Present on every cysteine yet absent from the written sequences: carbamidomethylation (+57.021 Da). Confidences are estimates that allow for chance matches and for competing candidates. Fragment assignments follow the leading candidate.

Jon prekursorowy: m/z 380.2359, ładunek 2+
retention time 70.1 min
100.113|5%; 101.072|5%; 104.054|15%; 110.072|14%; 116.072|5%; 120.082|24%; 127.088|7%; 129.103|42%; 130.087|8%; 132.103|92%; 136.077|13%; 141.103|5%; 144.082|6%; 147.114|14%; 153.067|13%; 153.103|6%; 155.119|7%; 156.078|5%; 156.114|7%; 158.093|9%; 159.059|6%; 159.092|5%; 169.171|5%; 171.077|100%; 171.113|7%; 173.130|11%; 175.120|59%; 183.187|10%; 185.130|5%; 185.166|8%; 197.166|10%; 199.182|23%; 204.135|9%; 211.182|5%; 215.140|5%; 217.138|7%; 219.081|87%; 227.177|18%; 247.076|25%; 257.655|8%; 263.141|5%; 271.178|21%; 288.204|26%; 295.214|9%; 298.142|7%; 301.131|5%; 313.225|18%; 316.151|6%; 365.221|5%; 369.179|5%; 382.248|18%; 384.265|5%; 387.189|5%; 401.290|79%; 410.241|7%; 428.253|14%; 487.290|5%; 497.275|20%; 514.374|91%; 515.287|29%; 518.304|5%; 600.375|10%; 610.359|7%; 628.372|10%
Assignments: {"y1": 132.10, "y2-H2O": 227.18, "b3-H2O": 295.21, "b3": 313.23, "b4-H2O": 410.24, "b4": 428.25, "a5": 487.29, "b5-H2O": 497.28, "b5": 515.29, "a6": 600.38, "b6-H2O": 610.36, "b6": 628.37}
Sequences that fit: {"KALDSII": "99%"}
Modified residues: none; Theoretical neutral mass: 758.4538 Da; Share of listed intensity explained: 21%; Cleavages seen: 4 of 6; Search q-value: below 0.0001; From protein: Mitochondrial thiamine pyrophosphate carrier 1 (CRC1, Q5A967); Position in protein: 278-284; Species: Candida albicans; Order taken from the database: K1-L3

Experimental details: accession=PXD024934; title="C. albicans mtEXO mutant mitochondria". The biological material was derived from Candida albicans. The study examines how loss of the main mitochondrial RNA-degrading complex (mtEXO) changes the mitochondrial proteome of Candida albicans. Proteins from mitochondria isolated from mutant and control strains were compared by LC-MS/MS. Conditions of this sample: material: isolated mitochondria; extract: FASP trypsin digest. Proteolysis: trypsin. Fragmentation: HCD; instrument: LTQ Orbitrap Elite.